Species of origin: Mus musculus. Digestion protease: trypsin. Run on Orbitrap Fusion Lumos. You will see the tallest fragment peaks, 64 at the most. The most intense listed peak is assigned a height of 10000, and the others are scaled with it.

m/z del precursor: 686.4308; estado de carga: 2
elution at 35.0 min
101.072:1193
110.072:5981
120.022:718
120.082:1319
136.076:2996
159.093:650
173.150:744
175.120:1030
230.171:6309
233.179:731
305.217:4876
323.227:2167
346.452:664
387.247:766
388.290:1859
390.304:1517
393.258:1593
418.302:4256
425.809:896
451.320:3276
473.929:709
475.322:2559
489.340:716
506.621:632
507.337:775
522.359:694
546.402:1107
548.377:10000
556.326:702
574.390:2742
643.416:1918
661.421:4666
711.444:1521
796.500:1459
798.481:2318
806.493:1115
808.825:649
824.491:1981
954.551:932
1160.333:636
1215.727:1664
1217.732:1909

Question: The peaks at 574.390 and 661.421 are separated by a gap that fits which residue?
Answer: Between the peaks lies a gap of 87.031, matching serine (S), for which the residue mass is 87.032.

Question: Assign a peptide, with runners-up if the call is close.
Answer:
#1 [TMTpro]-LGVSYPK[TMTpro] | very high

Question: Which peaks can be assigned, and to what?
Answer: imm(Y) 136.08, intact tag 305.22, a1 390.30, b1 418.30, y1 451.32, b2 475.32, a3 546.40, y2 548.38, b3 574.39, b4-H2O 643.42, b4 661.42, y3 711.44, y4 798.48, b5-H2O 806.49, b5 824.49, y6 954.55

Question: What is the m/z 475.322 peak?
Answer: The peak at m/z 475.322 is b2: the first 2 residues (LG), charge 1+.

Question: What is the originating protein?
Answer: UDP-N-acetylhexosamine pyrophosphorylase (Uap1, Q91YN5), residues 116 to 122.

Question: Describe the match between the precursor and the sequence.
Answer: Since the calculated m/z is 686.4282, the error works out to +3.8 ppm.

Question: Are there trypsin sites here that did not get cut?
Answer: Count: 0.